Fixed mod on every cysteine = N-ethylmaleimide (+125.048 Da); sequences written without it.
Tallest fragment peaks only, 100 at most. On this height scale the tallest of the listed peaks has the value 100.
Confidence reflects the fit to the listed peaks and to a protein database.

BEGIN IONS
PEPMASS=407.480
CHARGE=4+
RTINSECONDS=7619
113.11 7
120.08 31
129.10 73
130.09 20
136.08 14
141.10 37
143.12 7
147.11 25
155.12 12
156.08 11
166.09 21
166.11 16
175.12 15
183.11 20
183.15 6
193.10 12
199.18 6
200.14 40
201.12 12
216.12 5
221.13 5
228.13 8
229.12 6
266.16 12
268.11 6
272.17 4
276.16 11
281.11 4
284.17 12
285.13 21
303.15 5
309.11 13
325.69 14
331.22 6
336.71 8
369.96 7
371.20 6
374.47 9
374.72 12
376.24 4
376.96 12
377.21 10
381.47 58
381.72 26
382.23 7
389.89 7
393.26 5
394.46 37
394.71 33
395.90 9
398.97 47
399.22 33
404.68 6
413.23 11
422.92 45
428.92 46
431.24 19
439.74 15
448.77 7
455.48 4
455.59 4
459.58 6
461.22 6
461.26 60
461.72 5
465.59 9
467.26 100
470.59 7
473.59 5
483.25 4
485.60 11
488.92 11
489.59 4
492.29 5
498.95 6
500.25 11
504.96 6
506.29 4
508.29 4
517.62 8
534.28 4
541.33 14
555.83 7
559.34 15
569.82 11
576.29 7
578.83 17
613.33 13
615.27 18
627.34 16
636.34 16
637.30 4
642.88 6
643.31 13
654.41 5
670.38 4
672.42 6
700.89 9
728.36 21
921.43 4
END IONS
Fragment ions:
- y1, 147.11
- y2, 284.17
- y3, 431.24
- y3^2, 216.12
- y4, 559.34
- y5, 672.42
- y5^2, 336.71
- y6^2, 393.26
- y9^3, 395.90
- y10^2, 642.88
- y10^3, 428.92
- y11^3, 467.26
- y12^3, 504.96
- b2, 228.13
- y1-H2O, 129.10
- y1-NH3, 130.09
- y2-H2O, 266.16
- y3-H2O, 413.23
- y4-H2O, 541.33
- y7-H2O^2, 448.77
- y8-H2O^2, 506.29
- a2, 200.14
- internal DVR, 371.20
- internal VRDE, 500.25
- immonium F, 120.08
Rank 1: NIDVRDELLKFHK
Certainty: 0.99
Mods: none | Calculated monoisotopic mass: 1625.8889 Da | Matched intensity: 34% | Protein match: Insulin-degrading enzyme (Ide, P22817) | Protein positions: 207-219 | Residues whose order the peaks leave open: R5-E7

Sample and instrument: Organism: Drosophila melanogaster. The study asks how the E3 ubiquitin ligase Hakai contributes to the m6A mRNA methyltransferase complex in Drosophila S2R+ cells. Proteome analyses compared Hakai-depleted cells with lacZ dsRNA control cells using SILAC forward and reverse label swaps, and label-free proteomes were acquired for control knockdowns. The sample: strain: S2R+; material: cells; genotype: control knockdown (lacZ dsRNA). The digest was prepared with trypsin. Acquisition: HCD on Q Exactive Plus.